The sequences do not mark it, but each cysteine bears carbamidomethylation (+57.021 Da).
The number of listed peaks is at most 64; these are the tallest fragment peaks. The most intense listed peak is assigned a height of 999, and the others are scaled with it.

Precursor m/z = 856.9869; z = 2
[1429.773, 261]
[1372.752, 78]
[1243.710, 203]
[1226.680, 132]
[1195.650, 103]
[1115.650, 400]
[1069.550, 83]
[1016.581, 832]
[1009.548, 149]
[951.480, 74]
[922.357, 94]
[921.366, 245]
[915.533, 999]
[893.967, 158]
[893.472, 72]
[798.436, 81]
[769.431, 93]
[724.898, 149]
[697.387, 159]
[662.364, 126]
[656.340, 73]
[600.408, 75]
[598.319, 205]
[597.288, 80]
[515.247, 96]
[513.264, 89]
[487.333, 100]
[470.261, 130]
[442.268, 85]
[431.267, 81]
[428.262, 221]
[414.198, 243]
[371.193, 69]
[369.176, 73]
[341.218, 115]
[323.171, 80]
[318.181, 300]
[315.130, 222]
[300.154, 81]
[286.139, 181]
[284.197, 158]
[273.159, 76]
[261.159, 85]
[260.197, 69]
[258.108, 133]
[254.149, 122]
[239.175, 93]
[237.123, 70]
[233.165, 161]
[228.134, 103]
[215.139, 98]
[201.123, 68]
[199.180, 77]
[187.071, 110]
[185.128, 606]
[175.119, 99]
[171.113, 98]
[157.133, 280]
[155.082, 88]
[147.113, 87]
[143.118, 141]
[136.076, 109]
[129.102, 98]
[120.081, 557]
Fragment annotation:
147.113  y1
260.197  y2
600.408  y5
915.533  y8
1016.581  y9
1115.650  y10
1243.710  y11
1372.752  y12
1429.773  y13
185.128  b2
284.197  b3
341.218  b4
470.261  b5
598.319  b6
697.387  b7
798.436  b8
129.102  y1-H2O
1226.680  y11-NH3
157.133  a2
442.268  a5
187.071  internal GE
201.123  internal VT
228.134  internal QV
258.108  internal EQ
286.139  internal VGE
315.130  internal GEQ
414.198  internal VGEQ
656.340  internal PSMLNL
Hits:
* ALVGEQVTPSMLNLLK, firm, 99%
Modified residues: none; Monoisotopic mass: 1711.9542 Da; Precursor mass error: +2.9 ppm; Intensity explained: 58%; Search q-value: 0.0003; Observed mass: 1711.959 Da; Cleavage: one end was not made by the enzyme; Order taken from the database: A1-L2, P9-M11, L12-L14

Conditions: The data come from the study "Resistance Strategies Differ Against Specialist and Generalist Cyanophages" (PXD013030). Recorded for this sample: organism: Synechococcus; treatment: cyanophage infection. Digestion enzyme: trypsin. Precursors were fragmented using HCD; instrument: Q Exactive.